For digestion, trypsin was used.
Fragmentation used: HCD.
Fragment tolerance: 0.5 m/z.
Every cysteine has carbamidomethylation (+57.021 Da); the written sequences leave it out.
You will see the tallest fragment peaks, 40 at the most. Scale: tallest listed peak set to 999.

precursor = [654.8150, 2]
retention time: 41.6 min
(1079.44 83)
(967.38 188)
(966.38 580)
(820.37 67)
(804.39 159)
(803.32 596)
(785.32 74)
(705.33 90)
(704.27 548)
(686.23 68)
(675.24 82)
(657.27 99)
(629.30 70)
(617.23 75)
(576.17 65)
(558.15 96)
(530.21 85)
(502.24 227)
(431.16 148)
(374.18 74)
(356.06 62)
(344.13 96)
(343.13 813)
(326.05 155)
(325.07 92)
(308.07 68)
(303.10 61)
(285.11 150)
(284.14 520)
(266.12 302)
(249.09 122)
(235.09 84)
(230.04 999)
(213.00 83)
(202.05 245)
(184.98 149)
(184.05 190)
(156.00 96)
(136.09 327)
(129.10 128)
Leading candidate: NDLYVSDAFHK
Match confidence: very high
Modifications: none; Molecular formula: C59H85N15O19; Cleavages seen: 8 of 10; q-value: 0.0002; Order not shown by the fragments: N1-D2, H10-K11
Fragment assignments:
129.10: y1-H2O
136.09: imm. Y
202.05: a2
213.00: b2-NH3
230.04: b2
266.12: y2-H2O
284.14: y2
325.07: b3-H2O
326.05: b3-NH3
343.13: b3
431.16: y3
502.24: y4
617.23: y5
675.24: b6-NH3
686.23: y6-H2O
704.27: y6
705.33: y6 iso1
785.32: y7-H2O
803.32: y7
804.39: y7 iso1
966.38: y8
967.38: y8 iso1
1079.44: y9